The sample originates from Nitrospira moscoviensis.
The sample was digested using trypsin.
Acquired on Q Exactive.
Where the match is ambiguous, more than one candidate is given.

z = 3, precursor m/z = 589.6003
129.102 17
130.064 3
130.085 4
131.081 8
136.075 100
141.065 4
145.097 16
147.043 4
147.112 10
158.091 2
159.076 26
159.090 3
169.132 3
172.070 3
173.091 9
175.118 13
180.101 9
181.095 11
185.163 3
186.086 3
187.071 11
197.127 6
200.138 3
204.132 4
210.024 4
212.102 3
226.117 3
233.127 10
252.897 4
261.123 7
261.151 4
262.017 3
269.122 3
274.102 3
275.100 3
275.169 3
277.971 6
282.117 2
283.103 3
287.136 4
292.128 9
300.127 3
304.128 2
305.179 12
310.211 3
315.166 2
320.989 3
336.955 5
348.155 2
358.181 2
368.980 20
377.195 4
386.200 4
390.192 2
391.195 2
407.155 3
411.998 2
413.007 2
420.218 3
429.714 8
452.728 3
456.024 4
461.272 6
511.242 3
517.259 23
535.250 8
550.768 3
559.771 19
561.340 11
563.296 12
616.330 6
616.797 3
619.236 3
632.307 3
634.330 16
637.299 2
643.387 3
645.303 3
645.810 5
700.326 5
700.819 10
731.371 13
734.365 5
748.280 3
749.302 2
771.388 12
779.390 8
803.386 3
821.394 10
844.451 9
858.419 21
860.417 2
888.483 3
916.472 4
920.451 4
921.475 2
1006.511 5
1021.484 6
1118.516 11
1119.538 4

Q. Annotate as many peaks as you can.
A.
136.075 imm. Y
158.091 y1-NH3
159.076 a2
172.070 internal GN
175.118 y1
186.086 internal QG
187.071 b2
212.102 internal NP
233.127 internal PY-CO
261.123 internal PY
269.122 internal GNP
292.128 internal YQ
300.127 internal QGN
348.155 internal PYS
377.195 y3
386.200 y7^2
429.714 y8^2
511.242 y9^2
550.768 y10-H2O^2
559.771 y10^2
563.296 y5
616.797 y11^2
634.330 y6
645.303 y12^2
700.326 y13-H2O^2
700.819 y13-NH3^2
771.388 y7
858.419 y8
1021.484 y9

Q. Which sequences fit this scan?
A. DAYQGNPYSHASVMAR (99%)
Likely also present: TAGGIYVPDSAK (2+, m/z 589.80): y1 147.112, b2 173.091, b4 287.136, y3 305.179, y5 517.259, y6 616.330, y7 779.390, y10 1006.511